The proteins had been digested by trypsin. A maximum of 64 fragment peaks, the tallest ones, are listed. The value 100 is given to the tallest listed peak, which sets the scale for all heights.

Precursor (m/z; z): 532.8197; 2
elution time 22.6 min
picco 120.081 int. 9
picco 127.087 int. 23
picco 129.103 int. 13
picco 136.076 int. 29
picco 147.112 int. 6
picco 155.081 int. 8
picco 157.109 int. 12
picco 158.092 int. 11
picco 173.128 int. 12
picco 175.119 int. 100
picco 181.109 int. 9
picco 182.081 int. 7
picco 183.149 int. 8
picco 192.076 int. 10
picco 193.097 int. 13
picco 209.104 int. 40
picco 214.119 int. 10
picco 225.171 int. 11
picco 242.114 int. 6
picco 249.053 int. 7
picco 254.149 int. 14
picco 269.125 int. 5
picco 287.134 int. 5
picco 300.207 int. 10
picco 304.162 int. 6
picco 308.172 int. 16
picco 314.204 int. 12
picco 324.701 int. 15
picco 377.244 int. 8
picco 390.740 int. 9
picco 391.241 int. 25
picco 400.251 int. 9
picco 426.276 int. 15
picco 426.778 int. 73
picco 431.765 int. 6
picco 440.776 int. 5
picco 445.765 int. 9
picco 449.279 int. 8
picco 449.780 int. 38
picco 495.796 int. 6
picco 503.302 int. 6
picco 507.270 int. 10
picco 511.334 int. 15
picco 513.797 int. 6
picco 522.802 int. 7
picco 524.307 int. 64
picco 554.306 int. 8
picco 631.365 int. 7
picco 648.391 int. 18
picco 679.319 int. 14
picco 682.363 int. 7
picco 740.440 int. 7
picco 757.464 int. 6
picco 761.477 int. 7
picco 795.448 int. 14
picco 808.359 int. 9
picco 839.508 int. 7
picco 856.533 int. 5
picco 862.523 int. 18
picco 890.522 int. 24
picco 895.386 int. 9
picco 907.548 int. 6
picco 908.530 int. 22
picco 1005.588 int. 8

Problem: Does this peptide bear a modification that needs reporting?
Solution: The answer is no.

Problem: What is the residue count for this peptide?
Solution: 8 amino acid residues.

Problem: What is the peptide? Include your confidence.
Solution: RLLQHLER (very high)

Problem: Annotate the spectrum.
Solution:
157.109: y1-H2O
158.092: y1-NH3
175.119: y1
287.134: y2-NH3
304.162: y2
324.701: b5²⁺
445.765: b7²⁺
511.334: b4
524.307: p-NH3²⁺
554.306: y4
631.365: b5-NH3
648.391: b5
682.363: y5
761.477: b6
795.448: y6
862.523: a7
890.522: b7
908.530: y7